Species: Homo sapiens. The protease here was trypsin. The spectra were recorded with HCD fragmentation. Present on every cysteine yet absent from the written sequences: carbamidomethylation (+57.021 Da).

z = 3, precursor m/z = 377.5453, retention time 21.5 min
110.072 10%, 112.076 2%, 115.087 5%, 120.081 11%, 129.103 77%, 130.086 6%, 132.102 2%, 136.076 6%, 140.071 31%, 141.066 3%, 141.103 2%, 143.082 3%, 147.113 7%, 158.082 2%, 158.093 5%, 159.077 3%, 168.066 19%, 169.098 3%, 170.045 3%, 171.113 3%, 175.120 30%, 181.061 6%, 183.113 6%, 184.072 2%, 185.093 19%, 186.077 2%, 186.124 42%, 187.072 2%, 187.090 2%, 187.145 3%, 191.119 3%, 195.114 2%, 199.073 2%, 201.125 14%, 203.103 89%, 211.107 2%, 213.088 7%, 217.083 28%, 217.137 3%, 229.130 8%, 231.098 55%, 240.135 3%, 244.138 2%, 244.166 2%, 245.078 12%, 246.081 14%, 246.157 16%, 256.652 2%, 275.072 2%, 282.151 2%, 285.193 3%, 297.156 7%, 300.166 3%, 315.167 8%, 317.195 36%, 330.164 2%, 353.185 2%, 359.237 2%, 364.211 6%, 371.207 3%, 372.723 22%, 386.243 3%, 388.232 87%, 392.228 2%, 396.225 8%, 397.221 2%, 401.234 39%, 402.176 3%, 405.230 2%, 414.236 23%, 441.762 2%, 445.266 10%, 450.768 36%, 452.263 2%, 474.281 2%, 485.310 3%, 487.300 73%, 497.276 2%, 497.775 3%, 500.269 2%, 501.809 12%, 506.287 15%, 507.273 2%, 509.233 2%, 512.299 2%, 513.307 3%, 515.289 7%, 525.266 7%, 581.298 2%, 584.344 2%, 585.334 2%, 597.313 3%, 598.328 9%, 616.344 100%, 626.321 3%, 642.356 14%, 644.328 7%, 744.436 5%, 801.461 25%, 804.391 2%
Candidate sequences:
* TEVGKEVAAAR (confidence 99%)
Monoisotopic mass: 1129.6091 Da
Precursor error: +4.4 ppm
Explained intensity: 65%
Protein match: DCC-interacting protein 13-beta (APPL2, Q8NEU8)
Location: 161-171
Protein's organism: Homo sapiens
Residues whose order the peaks leave open: T1-E2
Peaks accounted for:
- y1, 175.120
- y2, 246.157
- y3, 317.195
- y4, 388.232
- y5, 487.300
- y6, 616.344
- y7, 744.436
- y7++, 372.723
- y8, 801.461
- y8++, 401.234
- y9++, 450.768
- b2, 231.098
- b3, 330.164
- b5, 515.289
- b6, 644.328
- y1-NH3, 158.093
- y2-NH3, 229.130
- y3-NH3, 300.166
- y4-NH3, 371.207
- y6-H2O, 598.328
- y7-NH3++, 364.211
- y8-H2O++, 392.228
- y9-H2O++, 441.762
- y10-H2O++, 506.287
- b2-H2O, 213.088
- b5-H2O, 497.276
- b6-H2O, 626.321
- a2, 203.103
- AA-CO internal, 115.087
- AA internal, 143.082
- VA internal, 171.113
- GK internal, 186.124
- VGK internal, 285.193
- GKE-H2O internal, 297.156
- GKE internal, 315.167
- EVGK internal, 414.236